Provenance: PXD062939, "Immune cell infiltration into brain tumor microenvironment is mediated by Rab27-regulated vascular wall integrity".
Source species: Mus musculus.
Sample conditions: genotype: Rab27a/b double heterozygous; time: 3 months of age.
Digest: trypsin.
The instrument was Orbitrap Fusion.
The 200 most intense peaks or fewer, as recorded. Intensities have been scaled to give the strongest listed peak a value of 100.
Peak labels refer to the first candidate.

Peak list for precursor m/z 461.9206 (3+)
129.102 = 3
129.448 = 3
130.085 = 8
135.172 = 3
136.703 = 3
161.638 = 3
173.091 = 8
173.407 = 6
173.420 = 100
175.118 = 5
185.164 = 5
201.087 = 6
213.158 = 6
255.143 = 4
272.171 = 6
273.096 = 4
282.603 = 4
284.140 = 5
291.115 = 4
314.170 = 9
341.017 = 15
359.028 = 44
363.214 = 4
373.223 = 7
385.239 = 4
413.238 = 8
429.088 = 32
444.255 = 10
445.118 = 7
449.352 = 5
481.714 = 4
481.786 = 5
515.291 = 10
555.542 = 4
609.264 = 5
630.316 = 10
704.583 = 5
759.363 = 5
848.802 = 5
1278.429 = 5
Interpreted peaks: {"175.118": "y1", "272.171": "y2", "373.223": "y3", "444.255": "y4", "515.291": "y5", "630.316": "y6", "759.363": "y7", "201.087": "b2", "314.170": "b3", "413.238": "b4", "255.143": "y2-NH3", "173.091": "a2"}
Peptide: AELVVIEDAATPR (99%)
Mods: none
Formula: C60H102N16O21
Monoisotopic mass: 1382.7405 Da
Mass error: -0.4 ppm
Bonds covered: 10 of 12
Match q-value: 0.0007
From protein: Paralemmin-1 (Palm, Q9Z0P4)
Species: Mus musculus
Precursor neutral mass: 1382.740 Da
Order not shown by the fragments: A1-E2, V5-I6